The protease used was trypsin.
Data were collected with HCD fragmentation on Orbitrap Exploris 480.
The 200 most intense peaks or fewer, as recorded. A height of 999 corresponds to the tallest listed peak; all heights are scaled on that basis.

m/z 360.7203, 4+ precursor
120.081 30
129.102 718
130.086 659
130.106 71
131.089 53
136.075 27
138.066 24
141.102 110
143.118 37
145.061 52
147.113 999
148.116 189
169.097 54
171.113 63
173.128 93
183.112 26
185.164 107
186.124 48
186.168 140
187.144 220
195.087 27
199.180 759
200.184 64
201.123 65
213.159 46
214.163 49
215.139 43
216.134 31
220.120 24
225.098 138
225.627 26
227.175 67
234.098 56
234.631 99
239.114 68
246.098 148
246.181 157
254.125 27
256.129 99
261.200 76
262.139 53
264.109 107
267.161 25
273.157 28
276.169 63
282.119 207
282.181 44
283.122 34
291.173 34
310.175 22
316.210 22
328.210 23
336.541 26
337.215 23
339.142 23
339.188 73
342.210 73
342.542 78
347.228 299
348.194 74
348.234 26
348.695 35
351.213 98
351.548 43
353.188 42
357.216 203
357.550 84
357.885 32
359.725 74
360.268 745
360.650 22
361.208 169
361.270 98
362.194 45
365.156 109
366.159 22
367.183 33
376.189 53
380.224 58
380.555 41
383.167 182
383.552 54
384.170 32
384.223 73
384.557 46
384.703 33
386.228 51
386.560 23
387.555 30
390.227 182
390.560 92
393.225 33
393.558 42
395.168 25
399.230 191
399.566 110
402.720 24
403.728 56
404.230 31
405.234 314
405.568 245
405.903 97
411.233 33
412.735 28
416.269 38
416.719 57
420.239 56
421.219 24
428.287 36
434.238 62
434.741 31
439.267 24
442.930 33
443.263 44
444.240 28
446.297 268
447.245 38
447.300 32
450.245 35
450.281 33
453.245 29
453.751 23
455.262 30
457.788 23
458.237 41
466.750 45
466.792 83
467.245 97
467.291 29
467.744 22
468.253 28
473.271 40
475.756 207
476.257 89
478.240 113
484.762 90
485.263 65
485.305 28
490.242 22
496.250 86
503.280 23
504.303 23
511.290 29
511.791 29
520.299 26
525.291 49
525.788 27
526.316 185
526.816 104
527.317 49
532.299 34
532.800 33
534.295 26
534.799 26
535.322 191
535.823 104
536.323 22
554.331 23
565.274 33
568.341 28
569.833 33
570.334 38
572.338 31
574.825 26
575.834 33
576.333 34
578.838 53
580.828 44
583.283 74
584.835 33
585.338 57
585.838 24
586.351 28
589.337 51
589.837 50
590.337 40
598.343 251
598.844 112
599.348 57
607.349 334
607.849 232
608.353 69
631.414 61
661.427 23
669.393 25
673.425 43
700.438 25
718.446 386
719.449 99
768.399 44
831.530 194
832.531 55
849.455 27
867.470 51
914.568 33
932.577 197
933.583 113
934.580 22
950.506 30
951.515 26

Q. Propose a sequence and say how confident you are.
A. LIGSHTISK[+57.0215]VTVK
ID confidence: 90%
Alternatives: none in contention

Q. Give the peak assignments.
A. [(147.113, "y1"), (246.181, "y2"), (347.228, "y3"), (446.297, "y4"), (631.414, "y5"), (316.210, "y5++"), (718.446, "y6"), (831.530, "y7"), (416.269, "y7++"), (932.577, "y8"), (466.792, "y8++"), (535.322, "y9++"), (357.216, "y9+++"), (578.838, "y10++"), (386.228, "y10+++"), (607.349, "y11++"), (442.930, "y12+++"), (227.175, "b2"), (129.102, "y1-H2O"), (130.086, "y1-NH3"), (428.287, "y4-H2O"), (215.139, "y4-NH3++"), (700.438, "y6-H2O"), (351.213, "y6-NH3++"), (914.568, "y8-H2O"), (457.788, "y8-H2O++"), (526.316, "y9-H2O++"), (569.833, "y10-H2O++"), (598.343, "y11-H2O++"), (589.337, "b11-NH3++"), (199.180, "a2"), (143.118, "IG-CO internal"), (145.061, "GS internal"), (171.113, "IG internal"), (173.128, "IS-CO internal"), (183.112, "IS-H2O internal"), (201.123, "IS internal"), (225.098, "SH internal"), (239.114, "HT internal"), (264.109, "GSH-H2O internal"), (273.157, "SK[+57.0215] internal"), (282.119, "GSH internal"), (383.167, "GSHT internal"), (473.271, "SK[+57.0215]VT internal"), (485.305, "ISK[+57.0215]V internal"), (130.106, "y1-H2O 13C"), (131.089, "y1-NH3 13C"), (148.116, "y1 13C"), (200.184, "a2 13C"), (283.122, "GSH internal 13C"), (348.234, "y3 13C"), (357.550, "y9+++ 13C"), (357.885, "y9+++ 13C2"), (384.170, "GSHT internal 13C"), (386.560, "y10+++ 13C"), (443.263, "y12+++ 13C"), (447.300, "y4 13C"), (467.291, "y8++ 13C"), (526.816, "y9-H2O++ 13C"), (527.317, "y9-H2O++ 13C2"), (535.823, "y9++ 13C"), (536.323, "y9++ 13C2"), (570.334, "y10-H2O++ 13C"), (589.837, "b11-NH3++ 13C"), (590.337, "b11-NH3++ 13C2"), (598.844, "y11-H2O++ 13C"), (599.348, "y11-H2O++ 13C2"), (607.849, "y11++ 13C"), (608.353, "y11++ 13C2"), (719.449, "y6 13C"), (832.531, "y7 13C"), (933.583, "y8 13C"), (934.580, "y8 13C2")]

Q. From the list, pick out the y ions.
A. y1, y2, y3, y4, y5, y6, y7, y8, y9, y10, y11 and y12.